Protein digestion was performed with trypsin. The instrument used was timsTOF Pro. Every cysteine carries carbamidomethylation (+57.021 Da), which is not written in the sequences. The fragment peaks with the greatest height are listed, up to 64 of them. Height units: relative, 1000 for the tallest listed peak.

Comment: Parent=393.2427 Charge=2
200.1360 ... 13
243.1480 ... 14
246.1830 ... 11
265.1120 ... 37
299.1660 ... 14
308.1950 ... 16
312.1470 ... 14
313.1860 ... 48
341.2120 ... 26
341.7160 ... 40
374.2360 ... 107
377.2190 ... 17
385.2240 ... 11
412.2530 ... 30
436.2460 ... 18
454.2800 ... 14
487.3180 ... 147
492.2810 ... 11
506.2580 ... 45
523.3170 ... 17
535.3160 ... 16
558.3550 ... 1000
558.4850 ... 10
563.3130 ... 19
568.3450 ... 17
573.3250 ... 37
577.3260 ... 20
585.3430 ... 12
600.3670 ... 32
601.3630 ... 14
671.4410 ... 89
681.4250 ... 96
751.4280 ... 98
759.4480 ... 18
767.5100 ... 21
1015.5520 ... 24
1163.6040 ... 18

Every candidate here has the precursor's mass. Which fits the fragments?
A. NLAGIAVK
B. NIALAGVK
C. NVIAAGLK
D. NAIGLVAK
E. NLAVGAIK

Chosen: B (NIALAGVK). Matched ions (b and y): 5 for A, 7 for B, 1 for C, 4 for D and 4 for E.

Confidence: very high
Fragment ions:
200.14,a2
246.18,y2
299.17,b3
313.19,int ALAG
341.21,int LAGV
374.24,y4
412.25,b4
487.32,y5
558.36,y6
671.44,y7